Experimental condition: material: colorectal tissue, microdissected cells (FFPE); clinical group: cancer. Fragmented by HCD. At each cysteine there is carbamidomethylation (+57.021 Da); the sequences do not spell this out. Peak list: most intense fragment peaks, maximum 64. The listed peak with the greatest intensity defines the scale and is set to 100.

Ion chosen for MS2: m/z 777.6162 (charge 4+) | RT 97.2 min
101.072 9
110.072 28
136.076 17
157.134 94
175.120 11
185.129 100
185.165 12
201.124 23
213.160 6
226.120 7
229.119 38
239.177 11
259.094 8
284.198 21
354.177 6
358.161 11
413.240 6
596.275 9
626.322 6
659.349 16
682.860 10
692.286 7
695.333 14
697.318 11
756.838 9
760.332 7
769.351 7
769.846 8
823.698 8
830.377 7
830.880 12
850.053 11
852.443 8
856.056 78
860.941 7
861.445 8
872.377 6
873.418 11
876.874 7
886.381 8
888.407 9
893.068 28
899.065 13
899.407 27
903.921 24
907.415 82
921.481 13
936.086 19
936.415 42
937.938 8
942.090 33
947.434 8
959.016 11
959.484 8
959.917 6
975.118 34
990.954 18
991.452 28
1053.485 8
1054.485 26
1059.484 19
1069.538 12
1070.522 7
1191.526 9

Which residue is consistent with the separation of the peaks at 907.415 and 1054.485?
Gap: 147.070 | Match: phenylalanine (F) | Residue mass: 147.068

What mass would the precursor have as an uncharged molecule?
Evaluating 4 × (m/z − 1.00728) gives 3106.436 Da.

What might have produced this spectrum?
ALVEEPTSYHSSPGSTATTHFPDSSTTSGR (confident, 99%)

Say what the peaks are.
185.129: b2, 157.134: a2, 907.415: y9, 856.056: y25(3+), 229.119: internal VE, 975.118: y28(3+), 942.090: y27(3+), 991.452: y20(2+) iso1, 110.072: immonium H, 1054.485: y10, 903.921: y18(2+), 201.124: internal VE-CO, 284.198: b3, 1059.484: y21(2+), 990.954: y20(2+), 136.076: immonium Y, 695.333: y7, 899.065: y26(3+), 185.165: internal LV-CO, 175.120: y1, 358.161: internal VEE, 697.318: y13(2+), 596.275: y11(2+), 259.094: internal EE, 947.434: y19(2+), 823.698: y24(3+), 413.240: b4, 213.160: internal LV

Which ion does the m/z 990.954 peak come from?
The annotation at m/z 990.954 is y20(2+), which stands for the last 20 residues (SSPGSTATTHFPDSSTTSGR), charge 2+.

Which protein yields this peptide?
Mucin-12 (MUC12, Q9UKN1), residues 877 to 906.

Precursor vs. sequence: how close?
From the calculated m/z, 777.6102, an error of +7.8 ppm follows.